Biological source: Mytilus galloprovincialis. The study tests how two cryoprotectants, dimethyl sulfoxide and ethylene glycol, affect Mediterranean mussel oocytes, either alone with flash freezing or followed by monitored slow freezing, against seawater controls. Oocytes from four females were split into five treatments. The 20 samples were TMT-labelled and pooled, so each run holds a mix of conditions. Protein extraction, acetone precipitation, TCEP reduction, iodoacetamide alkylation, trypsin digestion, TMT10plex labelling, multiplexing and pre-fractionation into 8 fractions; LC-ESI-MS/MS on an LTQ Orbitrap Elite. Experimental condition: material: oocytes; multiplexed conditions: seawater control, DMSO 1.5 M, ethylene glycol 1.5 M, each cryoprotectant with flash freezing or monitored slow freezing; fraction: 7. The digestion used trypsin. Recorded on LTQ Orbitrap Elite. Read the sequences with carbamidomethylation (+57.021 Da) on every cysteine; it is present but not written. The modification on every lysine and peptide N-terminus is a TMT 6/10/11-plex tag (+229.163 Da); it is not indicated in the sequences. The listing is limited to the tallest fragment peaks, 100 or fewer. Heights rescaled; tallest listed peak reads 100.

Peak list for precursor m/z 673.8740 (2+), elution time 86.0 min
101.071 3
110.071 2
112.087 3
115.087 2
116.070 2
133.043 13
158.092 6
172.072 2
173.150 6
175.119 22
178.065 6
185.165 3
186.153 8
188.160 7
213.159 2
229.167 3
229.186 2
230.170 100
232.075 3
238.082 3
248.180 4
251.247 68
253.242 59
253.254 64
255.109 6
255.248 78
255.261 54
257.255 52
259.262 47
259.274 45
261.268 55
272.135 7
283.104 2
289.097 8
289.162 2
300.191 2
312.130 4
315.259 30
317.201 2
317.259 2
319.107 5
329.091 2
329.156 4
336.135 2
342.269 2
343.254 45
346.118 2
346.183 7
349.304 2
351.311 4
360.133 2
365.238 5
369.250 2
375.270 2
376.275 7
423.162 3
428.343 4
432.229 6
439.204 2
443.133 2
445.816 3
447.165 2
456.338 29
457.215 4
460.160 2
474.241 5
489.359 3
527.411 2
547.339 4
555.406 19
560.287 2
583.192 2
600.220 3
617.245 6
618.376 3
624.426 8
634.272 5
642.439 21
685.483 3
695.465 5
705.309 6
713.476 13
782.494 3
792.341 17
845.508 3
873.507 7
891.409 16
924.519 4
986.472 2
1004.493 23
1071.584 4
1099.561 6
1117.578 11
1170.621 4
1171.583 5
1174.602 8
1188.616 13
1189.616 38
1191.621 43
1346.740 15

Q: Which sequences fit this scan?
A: LLVSACQGNR [0.99]

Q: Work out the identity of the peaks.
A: 101.071: immonium Q, 112.087: immonium R-NH3, 133.043: immonium C(cam), 158.092: y1-NH3, 175.119: y1, 230.170: tag ion, 272.135: y2-NH3, 289.162: y2, 300.191: int. LVS, 315.259: a1, 319.107: int. SAC, 329.156: y3-NH3, 343.254: b1, 346.118: int. CQG, 346.183: y3, 360.133: int. ACQ, 428.343: a2, 447.165: int. SACQ, 456.338: b2, 457.215: y4-NH3, 460.160: int. CQGN, 474.241: y4, 527.411: a3, 555.406: b3, 617.245: y5-NH3, 624.426: b4-H2O, 634.272: y5, 642.439: b4, 685.483: a5, 695.465: b5-H2O, 705.309: y6, 713.476: b5, 792.341: y7, 845.508: a6, 873.507: b6, 891.409: y8, 1004.493: y9, 1346.740: prec

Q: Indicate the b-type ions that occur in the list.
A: b1, b2, b3, b4, b5 and b6.

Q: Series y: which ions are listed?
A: y1, y2, y3, y4, y5, y6, y7, y8 and y9.